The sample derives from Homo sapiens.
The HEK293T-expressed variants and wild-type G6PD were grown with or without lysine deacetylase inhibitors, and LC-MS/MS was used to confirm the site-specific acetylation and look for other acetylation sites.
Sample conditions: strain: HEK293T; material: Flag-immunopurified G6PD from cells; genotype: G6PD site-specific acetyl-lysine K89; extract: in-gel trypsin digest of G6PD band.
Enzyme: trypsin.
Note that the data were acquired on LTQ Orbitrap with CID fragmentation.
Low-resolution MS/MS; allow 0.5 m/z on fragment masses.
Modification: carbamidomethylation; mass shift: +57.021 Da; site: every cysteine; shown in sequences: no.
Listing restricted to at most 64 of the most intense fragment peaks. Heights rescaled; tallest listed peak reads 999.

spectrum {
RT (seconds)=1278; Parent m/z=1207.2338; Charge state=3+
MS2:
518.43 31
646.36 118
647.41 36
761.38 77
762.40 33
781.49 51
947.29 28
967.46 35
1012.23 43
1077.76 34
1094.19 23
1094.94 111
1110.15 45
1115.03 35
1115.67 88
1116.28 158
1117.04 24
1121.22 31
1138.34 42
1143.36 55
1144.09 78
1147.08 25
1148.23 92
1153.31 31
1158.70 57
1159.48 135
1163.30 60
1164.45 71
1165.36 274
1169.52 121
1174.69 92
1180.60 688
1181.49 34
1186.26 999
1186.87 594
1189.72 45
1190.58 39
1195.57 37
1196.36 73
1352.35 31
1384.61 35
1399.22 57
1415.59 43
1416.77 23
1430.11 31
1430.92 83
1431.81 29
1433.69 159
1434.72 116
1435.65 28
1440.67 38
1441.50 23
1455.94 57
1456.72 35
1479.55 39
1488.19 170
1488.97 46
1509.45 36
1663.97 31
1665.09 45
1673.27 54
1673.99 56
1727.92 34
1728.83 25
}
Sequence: DVM[+15.9949]QNHLLQM[+15.9949]LCLVAMEKPASTNSDDVRDEK 0.85
Elemental formula: C148H247N43O54S4
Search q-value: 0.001
Protein: Glucose-6-phosphate 1-dehydrogenase (G6PD, P11413)
Protein positions: 258-288
Protein's organism: Homo sapiens
What each peak is: [(646.36, "y5"), (647.41, "y5 isotope"), (761.38, "y6"), (762.40, "y6 isotope"), (781.49, "y14 2+"), (967.46, "b8"), (1094.19, "b18 2+"), (1115.67, "b29 3+"), (1180.60, "y21-H2O 2+"), (1189.72, "y21 2+"), (1415.59, "y13-H2O"), (1416.77, "y13-H2O isotope"), (1430.11, "b25 2+"), (1433.69, "y13"), (1434.72, "y13 isotope"), (1727.92, "b14"), (1728.83, "b14 isotope")]